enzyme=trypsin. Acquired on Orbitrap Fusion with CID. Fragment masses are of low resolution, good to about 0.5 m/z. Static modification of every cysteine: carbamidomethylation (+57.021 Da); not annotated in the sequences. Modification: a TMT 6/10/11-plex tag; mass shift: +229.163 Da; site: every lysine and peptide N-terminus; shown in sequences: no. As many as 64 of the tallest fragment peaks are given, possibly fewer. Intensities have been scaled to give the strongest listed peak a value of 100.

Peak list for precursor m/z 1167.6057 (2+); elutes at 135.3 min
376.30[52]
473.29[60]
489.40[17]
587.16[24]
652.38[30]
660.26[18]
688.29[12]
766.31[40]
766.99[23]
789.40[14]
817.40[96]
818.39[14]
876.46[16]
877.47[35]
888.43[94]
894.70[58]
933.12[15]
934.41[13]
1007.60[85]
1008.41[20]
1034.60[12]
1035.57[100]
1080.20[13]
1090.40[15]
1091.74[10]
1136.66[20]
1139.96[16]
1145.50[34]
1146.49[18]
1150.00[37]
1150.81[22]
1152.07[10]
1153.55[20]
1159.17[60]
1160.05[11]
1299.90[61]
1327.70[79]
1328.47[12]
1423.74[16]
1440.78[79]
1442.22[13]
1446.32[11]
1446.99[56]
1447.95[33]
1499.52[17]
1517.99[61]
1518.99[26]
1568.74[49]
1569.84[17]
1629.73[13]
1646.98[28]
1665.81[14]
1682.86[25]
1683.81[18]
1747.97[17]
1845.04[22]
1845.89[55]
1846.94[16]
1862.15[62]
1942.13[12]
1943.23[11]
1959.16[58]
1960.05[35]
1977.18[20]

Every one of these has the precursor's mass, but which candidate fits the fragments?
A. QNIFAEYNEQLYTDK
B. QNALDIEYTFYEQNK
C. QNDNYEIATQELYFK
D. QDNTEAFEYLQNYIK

Answer: D
Counting the matched b and y ions gives 4 for A, 4 for B, 6 for C and 25 for D.

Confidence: 0.99
Assignments: [(1035.57, "b7"), (817.40, "b5"), (888.43, "b6"), (1007.60, "y6"), (1440.78, "b10"), (1327.70, "b9"), (1862.15, "y13"), (1299.90, "y8"), (1517.99, "y10"), (473.29, "b2"), (1959.16, "b14"), (894.70, "y5"), (1446.99, "y9"), (1845.89, "b13"), (376.30, "y1"), (1568.74, "b11"), (766.31, "y4"), (1960.05, "b14 iso1"), (1447.95, "y9 iso1"), (652.38, "y3"), (1646.98, "y11"), (1518.99, "y10 iso1"), (1682.86, "b12"), (587.16, "b3"), (1845.04, "y13-NH3"), (1008.41, "y6 iso1"), (1977.18, "y14"), (1136.66, "a8"), (1683.81, "b12 iso1"), (1569.84, "b11 iso1"), (1747.97, "y12"), (489.40, "y2"), (1846.94, "b13 iso1"), (1423.74, "b10-NH3"), (876.46, "y5-H2O"), (789.40, "a5"), (1665.81, "b12-NH3"), (818.39, "b5 iso1"), (688.29, "b4")]